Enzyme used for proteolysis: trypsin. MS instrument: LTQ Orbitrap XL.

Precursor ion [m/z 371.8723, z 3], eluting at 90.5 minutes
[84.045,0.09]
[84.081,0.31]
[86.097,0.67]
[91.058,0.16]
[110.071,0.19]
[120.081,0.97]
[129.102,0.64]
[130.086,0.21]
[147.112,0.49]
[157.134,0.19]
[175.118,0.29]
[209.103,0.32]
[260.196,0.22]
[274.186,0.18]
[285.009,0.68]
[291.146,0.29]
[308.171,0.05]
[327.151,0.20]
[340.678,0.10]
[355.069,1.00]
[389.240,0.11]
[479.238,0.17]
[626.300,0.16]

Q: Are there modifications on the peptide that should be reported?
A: No, none to report.

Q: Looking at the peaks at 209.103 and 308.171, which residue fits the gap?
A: Here the gap is 99.068, a match for valine (V) with its residue mass of 99.068.

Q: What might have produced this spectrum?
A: {"AHVGNFVELK": "very high, 99%"}

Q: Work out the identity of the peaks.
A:
imm(F) 120.08
imm(L/I) 86.10
y1-H2O 129.10
y1 147.11
b2 209.10
imm(K-NH3) 84.08
y2 260.20
y1-NH3 130.09
imm(H) 110.07
b5 479.24
b6 626.30
y3 389.24
imm(E-H2O) 84.05
b3 308.17

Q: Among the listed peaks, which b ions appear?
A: b2, b3, b5 and b6.

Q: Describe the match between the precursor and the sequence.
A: The computed m/z is 371.8732; the error is therefore -2.5 ppm.